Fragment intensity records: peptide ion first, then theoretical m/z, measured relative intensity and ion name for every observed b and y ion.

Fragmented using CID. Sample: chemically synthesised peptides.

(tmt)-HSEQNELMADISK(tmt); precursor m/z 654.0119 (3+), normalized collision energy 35
376.2757; 24 y1
447.2518; 1 y6++
463.3078; 59 y2
477.7276; 10 b6++
534.2696; 22 b7++
568.3151; 2 y8++
576.3918; 11 y3
583.3038; 1 b3
599.7899; 27 b8++
635.3084; 29 b9++
691.4188; 15 y4
692.8218; 100 b10++
711.3623; 1 b4
749.3639; 66 b11++
753.8872; 3 y11++
762.4559; 12 y5
792.8799; 44 b12++
893.4964; 6 y6
954.4478; 1 b6
1067.5319; 2 b7

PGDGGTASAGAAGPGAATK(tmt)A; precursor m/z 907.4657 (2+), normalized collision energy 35
270.1085; 2 b3
327.1299; 4 b4
384.1514; 6 b5
447.3128; 16 y2
485.1991; 4 b6
522.3060; 7 y10++
548.3605; 23 y3
550.8167; 2 y11++
556.2361; 7 b7
586.3353; 2 y12++
619.3976; 30 y4
629.8513; 2 y13++
643.2682; 8 b8
665.3698; 5 y14++
690.4348; 17 y5
714.3053; 10 b9
715.8937; 1 y15++
744.4044; 5 y16++
747.4562; 25 y6
771.3268; 12 b10
772.9152; 16 y17++
830.4286; 15 y18++
842.3639; 21 b11
844.5090; 100 y7
858.9393; 31 y19++
862.9419; 61 b19++
901.5305; 12 y8
970.4225; 9 b13
972.5676; 92 y9
1043.6046; 29 y10
1100.6261; 88 y11
1124.4967; 4 b15
1171.6632; 37 y12
1195.5338; 6 b16
1258.6953; 42 y13
1266.5709; 4 b17
1329.7324; 15 y14
1367.6187; 2 b18
1430.7800; 5 y15
1487.8015; 3 y16
1544.8230; 2 y17
1659.8500; 5 y18

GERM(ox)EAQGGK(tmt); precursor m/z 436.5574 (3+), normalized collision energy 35
187.0713; 2 b2
217.1522; 4 y2++
245.6076; 4 b4++
310.1288; 17 b5++
343.1725; 2 b3
345.2108; 27 y5++
376.2757; 10 y1
409.6767; 88 b7++
433.2972; 4 y2
466.6982; 3 b9++
490.3187; 100 y3
561.3004; 5 y8++
618.3773; 13 y4
619.2504; 10 b5
689.4144; 1 y5
690.2875; 18 b6
818.4570; 2 y6

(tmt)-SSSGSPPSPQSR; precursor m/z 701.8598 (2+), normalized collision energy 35
317.2022; 11 b1
384.7036; 2 y7++
404.2343; 12 b2
428.2196; 2 y8++
456.7303; 1 y9++
487.2623; 19 y4
491.2663; 11 b3
548.2878; 19 b4
574.2944; 5 y5
635.3198; 100 b5
671.3471; 24 y6
732.3726; 2 b6
768.3999; 93 y7
829.4253; 3 b7
855.4319; 12 y8
912.4534; 24 y9
916.4573; 56 b8
999.4854; 19 y10
1086.5175; 25 y11
1141.5687; 6 b10
1228.6007; 8 b11

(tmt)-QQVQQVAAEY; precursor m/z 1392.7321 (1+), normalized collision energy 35
486.2874; 10 b2
585.3558; 15 b3
713.4144; 23 b4
841.4730; 56 b5
940.5413; 74 b6
1011.5784; 65 b7
1082.6156; 59 b8
1211.6582; 100 b9

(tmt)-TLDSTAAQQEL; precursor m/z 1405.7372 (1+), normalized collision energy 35
444.3019; 8 b2
559.3289; 100 b3
646.3609; 16 b4
747.4086; 42 b5
818.4457; 70 b6
889.4828; 52 b7
1017.5414; 58 b8
1145.6000; 33 b9
1274.6426; 18 b10

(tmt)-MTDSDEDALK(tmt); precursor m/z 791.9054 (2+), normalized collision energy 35
361.2107; 10 b1
376.2757; 29 y1
462.2584; 6 b2
489.3598; 10 y2
560.3969; 100 y3
561.2798; 16 y8++
577.2853; 89 b3
664.3173; 5 b4
675.4238; 13 y4
779.3443; 39 b5
804.4664; 31 y5
908.3869; 10 b6
919.4934; 6 y6
1006.5255; 70 y7
1023.4138; 85 b7
1094.4509; 13 b8
1121.5524; 9 y8
1207.5350; 16 b9
1222.6001; 20 y9

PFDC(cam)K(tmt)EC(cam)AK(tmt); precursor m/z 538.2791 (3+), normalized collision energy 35
245.1284; 6 b2
360.1554; 12 b3
376.2757; 24 y1
439.2256; 21 b5++
447.3128; 25 y2
503.7469; 31 b6++
520.1860; 31 b4
547.3256; 11 y5++
583.7622; 12 b7++
607.3435; 27 y3
619.2808; 9 b8++
627.3409; 38 y6++
684.8544; 100 y7++
736.3861; 13 y4
758.3886; 28 y8++
877.4440; 1 b5

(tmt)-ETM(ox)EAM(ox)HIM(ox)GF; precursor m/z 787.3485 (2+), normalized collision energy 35
359.2128; 4 b1
370.1431; 14 y3
384.1644; 1 y6++
419.6830; 1 y7++
460.2605; 2 b2
483.2272; 11 y4
484.2043; 1 y8++
546.2386; 63 b7++
602.7806; 83 b8++
607.2959; 3 b3
608.2458; 2 y10++
620.2861; 19 y5
676.2983; 100 b9++
704.8090; 31 b10++
736.3385; 14 b4
767.3215; 6 y6
807.3756; 16 b5
838.3586; 7 y7
954.4110; 31 b6
967.4012; 2 y8
1091.4698; 23 b7
1114.4366; 1 y9
1204.5540; 20 b8
1215.4843; 3 y10

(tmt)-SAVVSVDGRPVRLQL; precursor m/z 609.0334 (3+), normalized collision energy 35
317.2022; 1 b1
363.2371; 2 y6++
388.2393; 2 b2
469.7983; 100 y8++
487.3078; 7 b3
527.3118; 1 y9++
529.3456; 2 y4
550.8167; 6 b9++
576.8460; 3 y10++
586.3762; 7 b4
599.3431; 2 b10++
648.8773; 1 b11++
669.8962; 1 y12++
673.4082; 4 b5
719.4304; 1 y13++
725.4669; 16 y6
726.9279; 6 b12++
754.9490; 3 y14++
772.4766; 2 b6
887.5035; 33 b7
938.5894; 1 y8

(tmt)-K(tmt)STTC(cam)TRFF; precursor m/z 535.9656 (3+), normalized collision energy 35
166.0863; 15 y1
294.2177; 26 b1++
313.1547; 19 y2
337.7337; 15 b2++
365.6707; 4 y5++
388.2575; 30 b3++
416.1945; 4 y6++
438.7814; 52 b4++
466.7184; 7 y7++
469.2558; 7 y3
510.2344; 15 y8++
518.7967; 100 b5++
569.3206; 41 b6++
570.3035; 41 y4
587.4281; 7 b1
647.3711; 11 b7++
720.9053; 19 b8++
730.3341; 22 y5
831.3818; 22 y6
932.4294; 11 y7
1019.4615; 19 y8

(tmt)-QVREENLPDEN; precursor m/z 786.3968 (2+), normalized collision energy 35
377.1303; 2 y3
474.1831; 100 y4
558.2518; 2 y9++
655.8488; 7 b9++
701.3101; 1 y6
720.3701; 16 b10++
742.4409; 6 b4
1098.6105; 87 b7
1214.5648; 1 y10

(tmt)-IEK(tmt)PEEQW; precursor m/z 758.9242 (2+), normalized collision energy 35
333.1557; 2 y2
343.2543; 16 b1
462.1983; 5 y3
463.8074; 5 b4++
472.2969; 31 b2
523.2794; 2 y6++
528.3287; 69 b5++
587.8007; 4 y7++
591.2409; 2 y4
592.8500; 87 b6++
656.8793; 100 b7++
688.2937; 21 y5
829.5547; 31 b3
926.6075; 2 b4
1045.5516; 26 y6
1055.6501; 7 b5
1174.5941; 21 y7
1184.6927; 9 b6
1312.7513; 1 b7